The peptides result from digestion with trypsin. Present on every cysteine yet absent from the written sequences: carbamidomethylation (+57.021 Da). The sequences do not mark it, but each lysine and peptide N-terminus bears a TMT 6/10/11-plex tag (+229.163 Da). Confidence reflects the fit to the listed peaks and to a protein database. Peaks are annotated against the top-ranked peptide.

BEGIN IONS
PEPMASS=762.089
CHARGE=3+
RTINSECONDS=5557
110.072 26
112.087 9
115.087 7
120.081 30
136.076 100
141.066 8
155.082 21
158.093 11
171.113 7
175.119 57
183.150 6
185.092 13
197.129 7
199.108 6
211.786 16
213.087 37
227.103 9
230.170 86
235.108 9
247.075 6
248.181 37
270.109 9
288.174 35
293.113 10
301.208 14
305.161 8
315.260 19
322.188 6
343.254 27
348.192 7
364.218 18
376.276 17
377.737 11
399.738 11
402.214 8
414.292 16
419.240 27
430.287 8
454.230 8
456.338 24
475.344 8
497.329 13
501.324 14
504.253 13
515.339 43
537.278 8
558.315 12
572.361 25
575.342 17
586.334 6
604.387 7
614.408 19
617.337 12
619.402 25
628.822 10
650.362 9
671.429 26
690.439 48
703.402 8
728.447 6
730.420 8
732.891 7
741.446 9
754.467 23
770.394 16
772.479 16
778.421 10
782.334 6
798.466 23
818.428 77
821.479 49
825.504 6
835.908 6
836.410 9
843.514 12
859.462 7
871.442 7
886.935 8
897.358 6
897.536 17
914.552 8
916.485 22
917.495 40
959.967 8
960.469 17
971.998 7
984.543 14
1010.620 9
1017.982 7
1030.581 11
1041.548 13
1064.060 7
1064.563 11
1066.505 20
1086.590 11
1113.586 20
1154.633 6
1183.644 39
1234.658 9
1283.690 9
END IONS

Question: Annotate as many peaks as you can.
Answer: 175.119 [y1+ +R] | 322.188 [y2+ +F] | 419.240 [y3+ +P] | 575.342 [y4+ +R] | 288.174 [y4++] | 586.334 [y10++] | 343.254 [b1+ +I] | 456.338 [b2+ +L] | 619.402 [b3+ +Y] | 690.439 [b4+ +A] | 821.479 [b5+ +M] | 984.543 [b6+ +Y] | 1113.586 [b7+ +E] | 1283.690 [b9+ +LG] | 158.093 [y1-NH3+] | 305.161 [y2-NH3+] | 402.214 [y3-NH3+] | 558.315 [y4-NH3+] | 770.394 [y6-NH3+] | 871.442 [y7-NH3+] | 1041.548 [y9-NH3+] | 1154.633 [y10-NH3+] | 315.260 [a1+] | 348.192 [int. LYA] | 112.087 [immonium R-NH3] | 120.081 [immonium F] | 136.076 [immonium Y] | 230.170 [cleaved tag]

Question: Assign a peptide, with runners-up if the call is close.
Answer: {"ILYAMYELGLTPDRPFR": 0.99}

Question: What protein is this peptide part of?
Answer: DNA gyrase subunit A (gyrA, Q31RN3), residues 47 to 63.